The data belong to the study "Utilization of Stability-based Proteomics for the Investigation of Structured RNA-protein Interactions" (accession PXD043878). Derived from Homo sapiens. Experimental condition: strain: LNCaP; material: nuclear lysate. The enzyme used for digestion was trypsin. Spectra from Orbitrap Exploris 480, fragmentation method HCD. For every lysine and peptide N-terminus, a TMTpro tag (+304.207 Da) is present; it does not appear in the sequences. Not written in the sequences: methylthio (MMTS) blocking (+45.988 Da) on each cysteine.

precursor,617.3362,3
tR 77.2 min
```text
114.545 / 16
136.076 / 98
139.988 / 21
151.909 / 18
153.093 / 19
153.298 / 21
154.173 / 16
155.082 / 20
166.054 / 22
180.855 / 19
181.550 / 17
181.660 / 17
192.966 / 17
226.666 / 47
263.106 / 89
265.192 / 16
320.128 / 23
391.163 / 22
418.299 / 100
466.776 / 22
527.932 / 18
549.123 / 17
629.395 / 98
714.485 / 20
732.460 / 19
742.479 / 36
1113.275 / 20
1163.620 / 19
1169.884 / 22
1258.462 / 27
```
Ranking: {"IPNIYAIGDVVAGPM[Oxidation]": 0.99}
Mods: oxidation on M15
Calculated monoisotopic mass: 1848.9980 Da
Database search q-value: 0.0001
Precursor neutral mass: 1848.987 Da
Specificity: one end was not made by the enzyme
Order not shown by the fragments: P2-N3, Y5-V11
Explained peaks: 418.299 (b1); 629.395 (b3); 136.076 (imm(Y)); 263.106 (y2); 742.479 (b4); 320.128 (y3); 391.163 (y4); 166.054 (y1); 155.082 (internal-GP); 714.485 (a4)